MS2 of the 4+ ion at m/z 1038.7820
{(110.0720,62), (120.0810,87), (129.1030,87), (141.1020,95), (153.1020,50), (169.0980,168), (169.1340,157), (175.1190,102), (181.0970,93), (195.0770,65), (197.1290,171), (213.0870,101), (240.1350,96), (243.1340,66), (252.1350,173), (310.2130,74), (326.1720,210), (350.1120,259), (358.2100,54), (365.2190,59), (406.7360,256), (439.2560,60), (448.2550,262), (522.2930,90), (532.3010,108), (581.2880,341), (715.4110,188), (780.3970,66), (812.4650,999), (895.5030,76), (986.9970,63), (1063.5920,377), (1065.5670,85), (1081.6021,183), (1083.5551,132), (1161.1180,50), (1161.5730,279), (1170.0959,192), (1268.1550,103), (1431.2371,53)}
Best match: EKVDLFVHDPSEPAISHAPTPAPVIETIPAT(ph)PPASSVVR (prob. 0.60) or another sequence or form (prob. 0.40)
Observed mass: 4151.099 Da
Fragment annotation:
110.0720,immonium H
120.0810,immonium F
141.1020,int(PA-CO)
169.0980,int(PA)
169.1340,int(PV-CO)
175.1190,y1
197.1290,int(PV)
213.0870,int(DP)
240.1350,b2-H2O
243.1340,int(IE)
310.2130,int(PVI)
350.1120,int(PAT(ph))
358.2100,y7++
365.2190,int(PAPV)
406.7360,y8++
439.2560,int(PVIE)
448.2550,y9-H3PO4++
532.3010,y11-H3PO4++
581.2880,y11++
715.4110,y7
780.3970,b22+++
812.4650,y8
895.5030,y9-H3PO4
986.9970,b18++
1063.5920,y11-H3PO4
1083.5551,b9
1161.5730,y11
1170.0959,b22++
1268.1550,b24++
1431.2371,b27-NH3++

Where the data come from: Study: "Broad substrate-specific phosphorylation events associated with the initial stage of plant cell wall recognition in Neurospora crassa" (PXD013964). This sample is of Neurospora crassa origin. The sample: strain: FGSC 2489; genotype: wild type; medium: Vogel's salts, pre-grown on 2% sucrose; treatment: cellobiose; dose: 0.5%; time: 2 minute; extract: IMAC phosphopeptide enrichment. The peptides result from digestion with trypsin. Spectrometer: Q Exactive.